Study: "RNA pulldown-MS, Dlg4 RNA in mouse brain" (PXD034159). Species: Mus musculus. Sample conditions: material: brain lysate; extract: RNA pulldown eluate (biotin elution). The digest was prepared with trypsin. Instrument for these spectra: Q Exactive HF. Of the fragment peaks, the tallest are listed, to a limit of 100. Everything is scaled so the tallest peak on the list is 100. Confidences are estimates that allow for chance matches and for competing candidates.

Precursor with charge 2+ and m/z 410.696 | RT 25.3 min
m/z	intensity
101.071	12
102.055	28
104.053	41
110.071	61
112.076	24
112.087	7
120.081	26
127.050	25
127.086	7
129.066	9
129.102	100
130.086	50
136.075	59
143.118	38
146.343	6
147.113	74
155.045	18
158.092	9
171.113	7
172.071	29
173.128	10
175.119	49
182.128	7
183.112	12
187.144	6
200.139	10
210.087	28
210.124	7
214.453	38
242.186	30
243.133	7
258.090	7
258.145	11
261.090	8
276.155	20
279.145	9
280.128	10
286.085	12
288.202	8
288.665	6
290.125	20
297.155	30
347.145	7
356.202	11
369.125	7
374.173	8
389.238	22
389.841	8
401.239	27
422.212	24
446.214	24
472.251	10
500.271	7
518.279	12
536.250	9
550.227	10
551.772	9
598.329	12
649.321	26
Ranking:
* GNMELEK (confidence 99%)
Mods: none | Elemental formula: C33H57N9O13S | Calculated monoisotopic mass: 819.3797 Da | Share of listed intensity explained: 38% | Backbone bonds with an ion: 5 of 6 | Order taken from the database: G1-N2
Interpreted peaks:
m/z 147.113: y1
m/z 276.155: y2
m/z 389.238: y3
m/z 518.279: y4
m/z 649.321: y5
m/z 172.071: b2
m/z 129.102: y1-H2O
m/z 130.086: y1-NH3
m/z 258.145: y2-H2O
m/z 500.271: y4-H2O
m/z 155.045: b2-NH3
m/z 286.085: b3-NH3
m/z 374.173: MEL internal
m/z 102.055: E immonium
m/z 104.053: M immonium